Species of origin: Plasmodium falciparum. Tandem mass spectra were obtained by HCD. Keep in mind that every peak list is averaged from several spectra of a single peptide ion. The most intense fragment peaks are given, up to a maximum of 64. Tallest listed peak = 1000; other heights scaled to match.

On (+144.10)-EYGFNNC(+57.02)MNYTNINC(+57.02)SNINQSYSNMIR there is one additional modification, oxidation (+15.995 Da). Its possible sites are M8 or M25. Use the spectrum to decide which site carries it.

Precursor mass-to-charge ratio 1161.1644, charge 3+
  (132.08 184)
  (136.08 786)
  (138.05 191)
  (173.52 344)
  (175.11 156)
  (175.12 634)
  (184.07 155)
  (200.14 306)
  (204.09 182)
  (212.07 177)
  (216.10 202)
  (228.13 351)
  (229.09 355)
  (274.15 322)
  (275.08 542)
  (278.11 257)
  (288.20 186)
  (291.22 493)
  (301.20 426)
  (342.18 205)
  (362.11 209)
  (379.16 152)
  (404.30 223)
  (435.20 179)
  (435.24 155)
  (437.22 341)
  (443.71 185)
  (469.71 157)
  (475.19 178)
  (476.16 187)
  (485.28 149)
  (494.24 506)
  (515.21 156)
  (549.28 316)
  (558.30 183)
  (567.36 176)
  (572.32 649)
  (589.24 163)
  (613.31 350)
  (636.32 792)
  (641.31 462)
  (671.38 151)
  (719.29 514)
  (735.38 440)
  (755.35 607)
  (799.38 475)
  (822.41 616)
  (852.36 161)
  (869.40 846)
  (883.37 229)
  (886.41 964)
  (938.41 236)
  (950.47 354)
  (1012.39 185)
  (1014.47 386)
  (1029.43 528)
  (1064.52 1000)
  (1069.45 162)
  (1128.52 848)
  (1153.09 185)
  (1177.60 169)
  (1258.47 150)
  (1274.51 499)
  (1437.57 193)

M25 accounts for y5 at 636.32, y7 at 886.41 and y9 at 1128.52, which M8 cannot do. So it is M25: (+144.10)-EYGFNNC(+57.02)MNYTNINC(+57.02)SNINQSYSNM(+15.99)IR.

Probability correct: 99%
Fragment annotation:
175.12: y1 +R
288.20: y2 +I
435.24: y3 +M(+15.99)
549.28: y4 +N
636.32: y5 +S
799.38: y6 +Y
886.41: y7 +S
443.71: y7 2+
1014.47: y8 +Q
1128.52: y9 +N
274.15: b1 +(+144.10)-E
437.22: b2 +Y
494.24: b3 +G
641.31: b4 +F
755.35: b5 +N
869.40: b6 +N
1029.43: b7 +C(+57.02)
1274.51: b9 +MN
1437.57: b10 +Y
485.28: y4-CH4SO
572.32: y5-CH4SO
735.38: y6-CH4SO
822.41: y7-CH4SO
435.20: y7-NH3 2+
950.47: y8-CH4SO
1064.52: y9-CH4SO
1177.60: y10-CH4SO
852.36: b6-NH3
1012.39: b7-NH3
613.31: a4
200.14: NI-CO internal
216.10: TN internal
228.13: NI internal
229.09: NN internal
275.08: NC(+57.02) internal
278.11: NY internal
342.18: NIN internal
362.11: NC(+57.02)S internal
379.16: NYT internal
475.19: INC(+57.02)S internal
476.16: NC(+57.02)SN internal
136.08: Imm-Y